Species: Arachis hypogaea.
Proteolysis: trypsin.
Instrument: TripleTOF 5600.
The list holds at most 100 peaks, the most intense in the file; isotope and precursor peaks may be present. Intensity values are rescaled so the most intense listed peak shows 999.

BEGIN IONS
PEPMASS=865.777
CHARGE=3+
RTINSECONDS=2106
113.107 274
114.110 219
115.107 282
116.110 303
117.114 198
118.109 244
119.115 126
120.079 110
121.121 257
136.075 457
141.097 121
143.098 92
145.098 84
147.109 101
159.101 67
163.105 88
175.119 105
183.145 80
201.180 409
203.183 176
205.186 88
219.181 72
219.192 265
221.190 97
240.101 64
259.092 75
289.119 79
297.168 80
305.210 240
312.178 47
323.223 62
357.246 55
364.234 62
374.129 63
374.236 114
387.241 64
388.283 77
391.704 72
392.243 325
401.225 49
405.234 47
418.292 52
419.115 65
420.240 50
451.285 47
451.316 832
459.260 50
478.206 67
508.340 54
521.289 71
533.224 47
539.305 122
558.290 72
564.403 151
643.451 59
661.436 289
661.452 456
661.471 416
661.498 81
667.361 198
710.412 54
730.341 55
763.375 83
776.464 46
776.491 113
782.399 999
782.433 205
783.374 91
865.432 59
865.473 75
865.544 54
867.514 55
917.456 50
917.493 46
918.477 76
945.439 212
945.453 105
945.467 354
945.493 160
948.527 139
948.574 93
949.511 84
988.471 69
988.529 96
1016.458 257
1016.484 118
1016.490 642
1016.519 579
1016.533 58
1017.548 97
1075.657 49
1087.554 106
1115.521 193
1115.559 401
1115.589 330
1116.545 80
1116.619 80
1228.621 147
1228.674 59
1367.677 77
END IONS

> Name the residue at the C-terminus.
K, lysine.

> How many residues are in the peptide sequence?
It contains 18 residues.

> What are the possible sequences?
(itraq8)-SFQDYAVISSNMGDDPLK(itraq8), probability 99%

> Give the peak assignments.
113.107 (reporter) | 114.110 (reporter) | 115.107 (reporter) | 116.110 (reporter) | 117.114 (reporter) | 118.109 (reporter) | 119.115 (reporter) | 121.121 (reporter) | 136.075 (immonium Y) | 305.210 (intact tag) | 392.243 (b1) | 451.316 (y1) | 539.305 (b2) | 564.403 (y2) | 661.452 (y3) | 667.361 (b3) | 776.491 (y4) | 782.399 (b4) | 945.467 (b5) | 948.527 (y6) | 1016.490 (b6) | 1115.559 (b7) | 1228.674 (b8) | 1367.677 (y10)

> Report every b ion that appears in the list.
b1, b2, b3, b4, b5, b6, b7 and b8.

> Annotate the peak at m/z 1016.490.
At m/z 1016.490: b6, corresponding to the first 6 residues (SFQDYA), charge 1+.